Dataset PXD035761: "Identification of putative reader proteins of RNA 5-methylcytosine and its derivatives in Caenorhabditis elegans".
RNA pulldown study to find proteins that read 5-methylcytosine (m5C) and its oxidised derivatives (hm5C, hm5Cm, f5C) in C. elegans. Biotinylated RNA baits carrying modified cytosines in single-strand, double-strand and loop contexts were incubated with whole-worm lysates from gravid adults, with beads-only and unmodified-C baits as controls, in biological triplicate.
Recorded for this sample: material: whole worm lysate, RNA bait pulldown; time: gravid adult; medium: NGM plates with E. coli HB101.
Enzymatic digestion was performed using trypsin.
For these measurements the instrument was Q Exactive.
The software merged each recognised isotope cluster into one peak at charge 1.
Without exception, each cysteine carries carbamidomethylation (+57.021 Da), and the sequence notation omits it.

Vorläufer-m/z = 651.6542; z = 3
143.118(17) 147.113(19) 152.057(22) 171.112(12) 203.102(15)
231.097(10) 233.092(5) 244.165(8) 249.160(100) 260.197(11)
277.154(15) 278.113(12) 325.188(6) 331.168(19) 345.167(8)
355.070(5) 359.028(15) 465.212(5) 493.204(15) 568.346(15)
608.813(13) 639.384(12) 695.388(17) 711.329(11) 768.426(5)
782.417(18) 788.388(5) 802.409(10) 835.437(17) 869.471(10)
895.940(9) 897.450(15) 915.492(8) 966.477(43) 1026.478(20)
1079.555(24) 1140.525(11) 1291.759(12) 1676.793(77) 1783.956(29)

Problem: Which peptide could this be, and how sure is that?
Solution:
  YLTEETHLMTTNCVLK	99%

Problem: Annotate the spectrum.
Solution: 147.11 [y1], 203.10 [internal TT], 231.10 [internal TE], 249.16 [a2], 260.20 [y2], 277.15 [b2], 608.81 [y10^2], 788.39 [y13^2], 835.44 [y7], 966.48 [y8], 1079.56 [y9], 1676.79 [y14]